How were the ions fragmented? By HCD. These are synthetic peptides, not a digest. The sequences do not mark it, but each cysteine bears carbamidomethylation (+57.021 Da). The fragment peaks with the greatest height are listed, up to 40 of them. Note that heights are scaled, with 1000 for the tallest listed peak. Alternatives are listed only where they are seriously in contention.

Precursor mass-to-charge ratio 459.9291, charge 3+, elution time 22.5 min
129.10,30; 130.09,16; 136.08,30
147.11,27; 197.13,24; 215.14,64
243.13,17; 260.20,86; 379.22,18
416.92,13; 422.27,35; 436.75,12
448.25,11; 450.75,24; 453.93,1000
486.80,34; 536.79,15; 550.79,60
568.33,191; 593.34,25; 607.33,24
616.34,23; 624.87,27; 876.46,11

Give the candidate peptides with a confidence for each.
ELYERKVAELK
Chance of being right: 99%

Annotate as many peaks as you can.
129.10 (y1-H2O), 130.09 (y1-NH3), 136.08 (imm(Y)), 147.11 (y1), 215.14 (a2), 243.13 (b2), 260.20 (y2), 379.22 (y9+++), 416.92 (y10+++), 422.27 (y7++), 450.75 (b7-H2O++), 453.93 (precursor-H2O+++), 486.80 (y8++), 550.79 (b9-H2O++), 568.33 (y9++), 607.33 (b10-H2O++), 616.34 (b10++), 624.87 (y10++)